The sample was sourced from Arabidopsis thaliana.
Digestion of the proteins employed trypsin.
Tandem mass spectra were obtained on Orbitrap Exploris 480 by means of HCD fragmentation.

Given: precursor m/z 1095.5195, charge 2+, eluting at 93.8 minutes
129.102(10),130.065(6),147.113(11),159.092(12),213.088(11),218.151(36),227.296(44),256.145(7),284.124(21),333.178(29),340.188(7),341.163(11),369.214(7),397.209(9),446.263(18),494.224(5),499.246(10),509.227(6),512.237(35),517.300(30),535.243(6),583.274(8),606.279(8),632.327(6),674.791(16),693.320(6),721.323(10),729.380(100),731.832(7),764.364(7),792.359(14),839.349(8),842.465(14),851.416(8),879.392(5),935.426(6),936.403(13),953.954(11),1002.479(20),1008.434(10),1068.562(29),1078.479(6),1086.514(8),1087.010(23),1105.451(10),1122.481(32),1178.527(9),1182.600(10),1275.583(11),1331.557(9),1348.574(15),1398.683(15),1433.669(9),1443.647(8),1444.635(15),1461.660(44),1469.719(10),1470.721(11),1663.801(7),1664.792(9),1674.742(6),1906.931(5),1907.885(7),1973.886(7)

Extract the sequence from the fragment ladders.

At charge 2+, a precursor m/z of 1095.5195 gives a neutral mass of 2189.024 Da.

From the C-terminus, the y series, with water plus one proton (19.018) as its origin:
y1 147.113: +128.095 = K
y2 218.151: +71.038 = A
y3 333.178: +115.027 = D
y4 446.263: +113.085 = L/I
y5 517.300: +71.037 = A
y6 632.327: +115.027 = D
y7 729.380: +97.053 = P
y8 842.465: +113.085 = L/I
y10 1068.562: +226.097 = possibly E + P (order not shown)
y11 1182.600: +114.038 = N
y13 1398.683: +216.083 = possibly D + T, or E + S (order not shown)
y14 1469.719: +71.036 = A
y16 1663.801: +194.082 = possibly G + H (order not shown)
Delta (MH+ - last y): 526.23 = an unassigned stretch

b ladder (N-terminus first), start = proton (1.007):
b? 341.163: +340.156 = an unassigned stretch
b? 721.323: +380.160 = an unassigned stretch
b? 792.359: +71.036 = A
b? 879.392: +87.033 = S
b? 1008.434: +129.042 = E
b? 1122.481: +114.047 = N
b? 1348.574: +226.093 = possibly E + P (order not shown)
b? 1461.660: +113.086 = L/I

Between the cleavages of b 341.163 and y 1663.801, by the precursor mass: 186.08 = W

Putting the steps together: <gap 340.156>W<gap 194.082>ASEN<gap 226.093>LPDALDAK. This is not a full sequence. Each L may be isoleucine.

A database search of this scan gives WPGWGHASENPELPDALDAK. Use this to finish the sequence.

Gap 340.156 -> WPG (340.154)
Gap 194.082 -> GH (194.080)
Gap 226.093 -> PE (226.095)
Calculated mass 2189.018 Da; observed 2189.024 Da.

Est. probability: 0.99
Marked peaks:
729.380	y7
1461.660	b13
218.151	y2
512.237	internal PDALD
1122.481	b10
517.300	y5
1068.562	y10
333.178	y3
1087.010	prec-NH3²⁺
284.124	internal PDA
1002.479	y19²⁺
446.263	y4
674.791	b12²⁺
1348.574	b12
1444.635	b13-NH3
1398.683	y13
842.465	y8
792.359	b7
159.092	imm W
341.163	b3
213.088	internal PD
953.954	y18²⁺
147.113	y1
1470.721	y14 13C
721.323	b6
129.102	y1-H2O
1008.434	b9
1105.451	b10-NH3
1469.719	y14
1182.600	y11
1331.557	b12-NH3
1433.669	a13
1664.792	y16 13C
397.209	internal LPDA
1443.647	b13-H2O
1086.514	prec-H2O²⁺
606.279	internal PGWGHA
583.274	internal PDALDA
256.145	a2
340.188	internal PEL
764.364	a7
1663.801	y16
632.327	y6
535.243	internal PGWGH
509.227	b4-H2O
879.392	b8